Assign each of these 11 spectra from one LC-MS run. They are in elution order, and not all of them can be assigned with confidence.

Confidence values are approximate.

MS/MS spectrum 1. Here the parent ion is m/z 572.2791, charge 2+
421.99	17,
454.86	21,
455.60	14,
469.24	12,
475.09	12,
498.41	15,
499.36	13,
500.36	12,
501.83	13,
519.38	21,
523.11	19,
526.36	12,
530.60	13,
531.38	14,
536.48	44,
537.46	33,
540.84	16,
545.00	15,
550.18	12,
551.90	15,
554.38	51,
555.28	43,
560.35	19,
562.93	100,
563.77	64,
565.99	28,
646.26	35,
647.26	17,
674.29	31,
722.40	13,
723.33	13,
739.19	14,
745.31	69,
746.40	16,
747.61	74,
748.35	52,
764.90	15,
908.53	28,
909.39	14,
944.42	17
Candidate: FSYVDQAGQK with an M+1 precursor (99%)
Molecular formula: C51H75N13O17
Theoretical neutral mass: 1141.5404 Da
Residues the ladder does not order: Q6-K10
Identified fragments: 562.93 p-H2O^2 | 745.31 y7 | 646.26 y6 | 908.53 y8 | 454.86 y8^2 | 647.26 y6 M+1 | 746.40 y7 M+1 | 498.41 y9^2 | 909.39 y8 M+1 | 531.38 y5 | 723.33 b6-NH3 | 722.40 b6-H2O | 469.24 a4

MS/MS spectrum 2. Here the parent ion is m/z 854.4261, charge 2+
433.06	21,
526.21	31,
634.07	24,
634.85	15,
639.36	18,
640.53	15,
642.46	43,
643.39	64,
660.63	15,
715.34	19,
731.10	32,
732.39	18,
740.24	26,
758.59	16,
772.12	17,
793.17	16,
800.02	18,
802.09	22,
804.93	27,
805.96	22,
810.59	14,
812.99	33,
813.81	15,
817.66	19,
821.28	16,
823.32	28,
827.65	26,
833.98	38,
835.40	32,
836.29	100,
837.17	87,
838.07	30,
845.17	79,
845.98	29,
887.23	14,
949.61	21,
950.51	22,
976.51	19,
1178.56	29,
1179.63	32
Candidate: EVNSVNDNPVIDVHR with an M+1 precursor (99%)
Molecular formula: C71H115N23O26
Theoretical neutral mass: 1705.8384 Da
Residues the ladder does not order: E1-V5, P9-V10, D12-R15
Identified fragments: 845.17 p-H2O^2 | 643.39 b6 | 835.40 y7 | 526.21 y4 | 1178.56 y10 | 740.24 b7-H2O or y13^2 | 949.61 y8 | 639.36 y5

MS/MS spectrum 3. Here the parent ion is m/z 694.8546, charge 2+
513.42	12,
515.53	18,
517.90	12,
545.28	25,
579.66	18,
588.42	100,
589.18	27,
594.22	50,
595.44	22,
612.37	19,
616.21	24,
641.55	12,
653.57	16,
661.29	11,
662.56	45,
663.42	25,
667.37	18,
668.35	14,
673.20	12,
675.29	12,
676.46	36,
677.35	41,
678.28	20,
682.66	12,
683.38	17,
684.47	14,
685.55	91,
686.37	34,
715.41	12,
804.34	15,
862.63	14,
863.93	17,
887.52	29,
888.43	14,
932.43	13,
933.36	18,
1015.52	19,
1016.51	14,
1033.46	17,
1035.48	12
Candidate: IVC(cam)GAGDVAELQR with an M+1 precursor (99%)
Molecular formula: C57H98N18O20S
Theoretical neutral mass: 1386.6925 Da
Residues the ladder does not order: I1-V2, G4-A5, G6-D7, E10-R13
Identified fragments: 588.42 y11^2 | 685.55 p-H2O^2 | 887.52 y8 | 545.28 y4 | 616.21 y5 | 1015.52 y10 | 888.43 y8 M+1 | 1016.51 y10 M+1 | 715.41 y6 | 673.20 b7

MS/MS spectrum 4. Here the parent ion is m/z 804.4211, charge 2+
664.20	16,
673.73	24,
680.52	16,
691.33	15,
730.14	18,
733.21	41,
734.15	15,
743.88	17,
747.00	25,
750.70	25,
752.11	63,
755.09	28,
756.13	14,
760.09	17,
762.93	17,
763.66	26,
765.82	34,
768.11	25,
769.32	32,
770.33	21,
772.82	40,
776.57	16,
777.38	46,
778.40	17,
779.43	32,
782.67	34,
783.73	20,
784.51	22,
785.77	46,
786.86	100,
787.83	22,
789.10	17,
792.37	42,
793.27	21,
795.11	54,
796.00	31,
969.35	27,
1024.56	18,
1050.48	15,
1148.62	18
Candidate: AVQGNLGGVFGFQQGK with an M+1 precursor (40%) or DGKYTSSLPTINRR (5%)
More than one sequence is compatible with the scan.
Identified fragments under the best match: 795.11 p-H2O^2 | 1024.56 y10 | 664.20 y6

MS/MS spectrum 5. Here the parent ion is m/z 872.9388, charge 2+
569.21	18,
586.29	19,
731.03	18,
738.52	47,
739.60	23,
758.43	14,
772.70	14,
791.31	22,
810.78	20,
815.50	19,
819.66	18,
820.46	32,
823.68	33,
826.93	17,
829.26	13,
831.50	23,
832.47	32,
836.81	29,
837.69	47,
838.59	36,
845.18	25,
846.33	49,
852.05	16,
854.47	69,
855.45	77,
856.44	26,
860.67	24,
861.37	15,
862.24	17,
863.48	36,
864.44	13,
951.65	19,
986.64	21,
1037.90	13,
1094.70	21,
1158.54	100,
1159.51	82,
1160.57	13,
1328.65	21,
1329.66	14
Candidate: NAMVGLPGVDGLSTEQR with an M+1 precursor (35%)
Identified fragments: 1158.54 y11 | 1159.51 y11 M+1 | 863.48 p-H2O^2 | 1328.65 y13 | 586.29 b6 | 815.50 y16^2 | 569.21 b6-NH3 | 1329.66 y13 M+1

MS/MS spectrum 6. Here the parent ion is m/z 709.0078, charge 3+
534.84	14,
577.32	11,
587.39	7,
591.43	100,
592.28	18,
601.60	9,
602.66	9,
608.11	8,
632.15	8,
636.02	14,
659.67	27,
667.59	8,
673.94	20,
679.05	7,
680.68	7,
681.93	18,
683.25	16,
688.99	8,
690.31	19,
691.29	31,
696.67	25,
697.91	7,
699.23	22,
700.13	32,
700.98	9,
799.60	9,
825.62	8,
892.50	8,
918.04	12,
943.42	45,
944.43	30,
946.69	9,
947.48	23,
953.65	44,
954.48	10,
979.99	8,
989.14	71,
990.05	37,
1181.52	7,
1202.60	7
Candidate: LDRPADGDEVIPGAEEVAAAE with an M+1 precursor (90%)
Molecular formula: C89H142N24O36
Theoretical neutral mass: 2123.0019 Da
Residues the ladder does not order: L1-V10, P12-A18
Identified fragments: 591.43 b11^2 | 989.14 b20^2 | 943.42 y10 | 953.65 b19^2 | 944.43 y10 M+1 | 534.84 b10^2 | 918.04 b18^2 | 979.99 b20-H2O^2 | 1181.52 b11

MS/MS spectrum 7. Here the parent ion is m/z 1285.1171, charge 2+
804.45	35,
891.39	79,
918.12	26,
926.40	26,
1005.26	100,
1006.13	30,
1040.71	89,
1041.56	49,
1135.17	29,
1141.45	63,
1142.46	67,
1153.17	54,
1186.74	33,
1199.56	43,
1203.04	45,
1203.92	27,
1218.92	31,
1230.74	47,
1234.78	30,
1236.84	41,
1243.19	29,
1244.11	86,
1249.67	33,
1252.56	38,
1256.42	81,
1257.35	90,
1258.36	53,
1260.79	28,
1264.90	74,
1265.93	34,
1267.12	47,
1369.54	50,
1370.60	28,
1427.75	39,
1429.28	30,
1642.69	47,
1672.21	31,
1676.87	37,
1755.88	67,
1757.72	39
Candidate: SGASSVAPGVLC(cam)ILDSYSGEELNSR with an M+1 precursor (90%)
Molecular formula: C107H174N30O41S
Theoretical neutral mass: 2567.2173 Da
Residues the ladder does not order: S1-V6, A7-V10, C12-I13, S16-Y17, G19-R25
Identified fragments: 1040.71 y19^2 | 1256.42 y11 | 891.39 y8 | 1755.88 y15 | 1141.45 y10 | 1369.54 y12 | 1642.69 y14 | 1199.56 b13 | 1427.75 b15 | 804.45 y7 | 1370.60 y12 M+1 | 926.40 b11

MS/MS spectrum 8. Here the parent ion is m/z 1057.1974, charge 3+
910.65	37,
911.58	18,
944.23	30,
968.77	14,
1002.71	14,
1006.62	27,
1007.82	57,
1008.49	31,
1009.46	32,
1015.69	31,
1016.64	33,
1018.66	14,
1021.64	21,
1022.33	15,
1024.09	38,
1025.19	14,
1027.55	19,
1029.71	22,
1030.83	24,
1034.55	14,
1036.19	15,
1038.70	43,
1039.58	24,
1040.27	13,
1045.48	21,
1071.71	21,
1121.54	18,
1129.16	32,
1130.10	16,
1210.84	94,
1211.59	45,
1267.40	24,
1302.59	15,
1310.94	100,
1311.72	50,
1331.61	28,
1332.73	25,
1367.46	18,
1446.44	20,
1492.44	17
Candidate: QGSYLSIYDQPASALKDPIIDMINSSVDK with an M+1 precursor (90%)
Molecular formula: C139H222N34O48S
Theoretical neutral mass: 3167.5696 Da
Residues the ladder does not order: Q1-G2, S3-Y4, P11-D17, P18-I19, D21-K29
Identified fragments: 1310.94 y24^2 | 1210.84 y22^2 | 1007.82 y19^2 | 1129.16 y21^2 | 1008.49 y9 | 1015.69 b19-H2O^2 | 1331.61 y12 | 1332.73 y12 M+1 | 1267.40 y23^2 | 1071.71 y20^2 | 1027.55 b9 | 1367.46 y25^2 | 1121.54 y10 | 1492.44 y27^2

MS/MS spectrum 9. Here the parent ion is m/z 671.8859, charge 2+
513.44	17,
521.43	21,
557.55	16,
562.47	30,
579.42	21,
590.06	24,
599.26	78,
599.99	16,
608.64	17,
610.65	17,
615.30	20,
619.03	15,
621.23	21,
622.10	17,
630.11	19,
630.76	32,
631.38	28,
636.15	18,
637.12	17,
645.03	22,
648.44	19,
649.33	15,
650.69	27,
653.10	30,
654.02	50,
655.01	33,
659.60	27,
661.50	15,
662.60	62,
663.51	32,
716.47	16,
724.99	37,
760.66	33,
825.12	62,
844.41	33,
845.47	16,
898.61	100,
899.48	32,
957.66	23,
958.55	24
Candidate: EVGVLGALLDDLK with an M+1 precursor (55%)
Identified fragments: 662.60 p-H2O^2 | 844.41 y8 | 957.66 y9 | 845.47 y8 M+1 | 716.47 y6 | 557.55 y11^2

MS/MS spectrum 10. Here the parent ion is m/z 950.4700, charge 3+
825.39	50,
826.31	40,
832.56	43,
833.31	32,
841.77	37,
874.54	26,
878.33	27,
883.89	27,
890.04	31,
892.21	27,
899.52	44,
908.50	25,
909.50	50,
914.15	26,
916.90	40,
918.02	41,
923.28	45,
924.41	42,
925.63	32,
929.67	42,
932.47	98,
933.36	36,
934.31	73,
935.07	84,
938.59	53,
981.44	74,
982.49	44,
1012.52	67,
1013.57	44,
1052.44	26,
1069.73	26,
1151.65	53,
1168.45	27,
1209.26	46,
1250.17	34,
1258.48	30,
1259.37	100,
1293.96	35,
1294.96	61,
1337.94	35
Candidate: DLFHAVQIAGVLAC(cam)SVDAGVYDDVASR with an M+1 precursor (90%)
Molecular formula: C124H194N34O41S
Theoretical neutral mass: 2847.3861 Da
Residues the ladder does not order: D1-H4, A5-D17, G19-V20, Y21-D23, V24-S26
Identified fragments: 981.44 y9 | 1012.52 b20^2 | 1151.65 b11 or b22^2 | 825.39 y7 | 1209.26 b23^2 | 982.49 y9 M+1 | 1337.94 b26^2 | 1168.45 y23^2 | 1052.44 y10

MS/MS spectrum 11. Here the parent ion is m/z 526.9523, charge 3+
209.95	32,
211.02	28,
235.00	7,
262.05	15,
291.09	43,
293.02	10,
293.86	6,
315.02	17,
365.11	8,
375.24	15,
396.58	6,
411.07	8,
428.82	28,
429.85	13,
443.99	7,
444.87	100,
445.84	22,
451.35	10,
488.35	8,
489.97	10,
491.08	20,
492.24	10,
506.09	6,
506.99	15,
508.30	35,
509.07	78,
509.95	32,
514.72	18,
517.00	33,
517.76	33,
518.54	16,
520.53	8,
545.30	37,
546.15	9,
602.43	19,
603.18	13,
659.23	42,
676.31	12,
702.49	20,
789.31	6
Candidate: LDC(cam)VTSILMGLLSR with an M+1 precursor (90%)
Molecular formula: C67H120N18O21S2
Theoretical neutral mass: 1576.8317 Da
Residues the ladder does not order: L1-I7, L8-M9
Identified fragments: 545.30 y5 | 508.30 b9-H2O^2 | 517.00 b9^2 | 702.49 b13^2 | 602.43 b11^2 | 262.05 y2 | 375.24 y3 | 676.31 y6 or b6 | 546.15 y5 M+1 | 488.35 y4 | 789.31 b7

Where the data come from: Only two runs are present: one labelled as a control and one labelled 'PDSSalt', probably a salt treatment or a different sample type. The protein sample was treated with trypsin for digestion. The data were collected using CID fragmentation. The fragment scans are low resolution (about ±0.5 m/z).